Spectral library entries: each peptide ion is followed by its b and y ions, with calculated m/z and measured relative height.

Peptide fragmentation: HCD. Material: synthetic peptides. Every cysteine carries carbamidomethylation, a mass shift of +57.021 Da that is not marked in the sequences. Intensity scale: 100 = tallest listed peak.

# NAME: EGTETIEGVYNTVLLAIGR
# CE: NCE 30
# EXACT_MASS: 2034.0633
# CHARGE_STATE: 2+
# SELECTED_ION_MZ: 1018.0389
        MZ       Int. assignment
  1119.652        100        y10
  1275.742         92        y12
  1404.785         87        y13
   416.262         40         y4
   956.589         36         y9
   232.140         33         y2
   518.209         31         b5
  1517.869         29        y14
   642.430         23         y6
   288.119         23         b3
   529.346         22         y5
   345.224         19         y3
  1218.720         17        y11
   631.293         15         b6
   842.546         14         y8
   916.426         10         b9
   760.336         10         b7
   817.357          9         b8
   741.498          8         y7
   175.119          8         y1

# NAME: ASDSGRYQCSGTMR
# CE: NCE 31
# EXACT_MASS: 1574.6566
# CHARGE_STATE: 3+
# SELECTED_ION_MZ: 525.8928
        MZ       Int. assignment
   709.301        100    y12(2+)
   651.788         66    y11(2+)
   752.817         46    y13(2+)
   608.271         20    y10(2+)
   159.076         13         b2
   551.261          9         y5
   711.291          8         y6
   464.229          6         y4
   175.119          4         y1
   701.280          4    b13(2+)
   839.350          2         y7
  1002.413          2         y8
   274.103          2         b3
   865.380          2         b8
   407.207          2         y3
   579.761          1     y9(2+)
   574.258          1         b6
   356.149          1     y6(2+)
   361.135          1         b4
   737.321          1         b7
   513.209          1     b9(2+)
  1112.443          1        b10

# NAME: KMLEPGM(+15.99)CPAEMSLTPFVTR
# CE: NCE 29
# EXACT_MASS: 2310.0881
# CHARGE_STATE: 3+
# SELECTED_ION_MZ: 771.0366
        MZ       Int. assignment
   619.356        100         y5
   720.404         63         y6
   920.520         56         y8
   502.269         43         b4
  1051.560         36         y9
   833.488         31         y7
  1180.603         18        y10
   630.775         17    b11(2+)
   963.410         17         b8
   310.182         17     y5(2+)
  1260.542         14        b11
   905.420         12    y16(2+)
   566.253         11    b10(2+)
   803.379          9         b7
   373.227          8         b3
  1131.500          7        b10
   175.119          7         y1
  1348.693          7        y12
   482.208          7     b8(2+)
   276.167          6         y2
   522.303          6         y4
   375.235          5         y3
   696.295          5    b12(2+)
   360.706          4     y6(2+)
  1251.640          4        y11
   674.850          4    y12(2+)
   530.735          3     b9(2+)
   846.877          3    b15(2+)
   260.143          3         b2

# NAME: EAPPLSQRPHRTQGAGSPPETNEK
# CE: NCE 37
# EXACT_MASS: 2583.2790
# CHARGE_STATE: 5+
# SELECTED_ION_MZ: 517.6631
        MZ       Int. assignment
   717.341        100         y6
   491.243         49    y14(3+)
   491.246         49         y4
   620.289         38         y5
   147.113         32         y1
   407.701         26     y7(2+)
   763.056         23    y21(3+)
   390.198         20         y3
   276.155         19         y2
   623.322         16    b18(3+)
   201.087         14         b2
   359.174         14     y6(2+)
   519.274         10    b14(3+)
   693.010          8    y19(3+)
   814.394          7         y7

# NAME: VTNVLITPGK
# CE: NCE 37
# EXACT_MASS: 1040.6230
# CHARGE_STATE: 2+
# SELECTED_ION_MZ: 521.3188
        MZ       Int. assignment
   301.187        100         y3
   402.235         34         y4
   315.166         22         b3
   628.403         18         y6
   201.123         13         b2
   204.134         11         y2
   515.319         10         y5
   841.514          6         y8
   727.471          6         y7
   147.113          5         y1
   414.235          4         b4
   942.562          3         y9
   527.319          1         b5
   640.403          1         b6
   314.705          1     y6(2+)
   364.239          1     y7(2+)
   471.785          1     y9(2+)

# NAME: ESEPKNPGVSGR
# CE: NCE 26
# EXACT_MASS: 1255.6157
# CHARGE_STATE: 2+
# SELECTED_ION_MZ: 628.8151
        MZ       Int. assignment
   456.257        100     y9(2+)
   572.315         54         y6
   911.506         36         y9
   686.358         29         y7
   564.294         28    y11(2+)
   685.315         13         b6
   319.172          8         y3
   520.778          6    y10(2+)
   346.124          6         b3
   814.453          5         y8
   571.272          2         b5
   217.082          2         b2
   232.140          2         y2
   938.458          1         b9
   407.730          1     y8(2+)
   475.262          1         y5

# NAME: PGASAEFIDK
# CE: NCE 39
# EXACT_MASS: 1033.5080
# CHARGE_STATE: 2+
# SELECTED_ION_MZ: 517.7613
        MZ       Int. assignment
   155.081        100         b2
   147.113         76         y1
   262.140         62         y2
   226.119         48         b3
   937.463         45         y9
   522.292         40         y4
   375.224         31         y3
   513.230         26         b6
   809.404         17         y7
   313.151         13         b4
   651.335         12         y5
   880.441         12         y8
   660.299         12         b7
   722.372         12         y6
   384.188          6         b5

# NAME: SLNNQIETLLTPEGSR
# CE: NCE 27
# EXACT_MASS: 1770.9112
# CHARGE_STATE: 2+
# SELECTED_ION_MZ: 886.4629
        MZ       Int. assignment
   545.268        100         y5
  1102.574         68        y10
   646.315         63         y6
   759.400         44         y7
  1215.658         37        y11
   973.531         30         y9
   872.484         22         y8
   557.268         19         b5
   670.352         10         b6
   319.172          9         y3
   429.209          8         b4
  1343.717          7        y12
  1013.526          6         b9
   201.123          5         b2
  1457.759          5        y13
  1227.658          5        b11
   315.166          4         b3
  1126.610          4        b10
   175.119          4         y1
   900.442          3         b8
   799.394          3         b7
  1571.802          2        y14
   448.215          1         y4
   729.383          1    y13(2+)

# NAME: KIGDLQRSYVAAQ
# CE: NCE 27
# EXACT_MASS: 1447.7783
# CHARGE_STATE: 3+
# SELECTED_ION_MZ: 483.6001
        MZ       Int. assignment
   616.343        100    b11(2+)
   147.076         83         y1
   651.862         66    b12(2+)
   580.825         46    b10(2+)
   218.114         25         y2
   531.291         19     b9(2+)
   289.151          3         y3
   414.235          2         b4
   242.186          2         b2
   449.759          1     b8(2+)
   527.319          1         b5
   406.243          1     b7(2+)
   811.478          1         b7
  1231.679          1        b11
  1160.642          1        b10
   655.377          1         b6
   299.208          1         b3
   898.510          1         b8
   551.282          1         y5
   388.219          1         y4

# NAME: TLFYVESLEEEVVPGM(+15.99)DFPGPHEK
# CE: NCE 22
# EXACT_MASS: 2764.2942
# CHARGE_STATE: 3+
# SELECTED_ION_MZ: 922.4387
        MZ       Int. assignment
  1276.089        100    y22(2+)
   614.277         75    y11(2+)
  1071.488         65    y19(2+)
  1202.554         63    y21(2+)
  1121.023         55    y20(2+)
  1227.546         51        y11
   215.139         49         b2
   362.207         28         b3
  1006.967         24    y18(2+)
   906.909         19    y16(2+)
   624.339         14         b5
   525.271         14         b4
   663.811         11    y12(2+)
   664.341         10         y6
   963.451         10    y17(2+)
  1340.626          9        b11
  1326.615          8        y12
   842.388          7    y15(2+)
   753.382          7         b6
  1439.694          6        b12
  1538.762          4        b13
   811.410          4         y7
  1425.683          2        y13
   840.414          2         b7
  1211.583          1        b10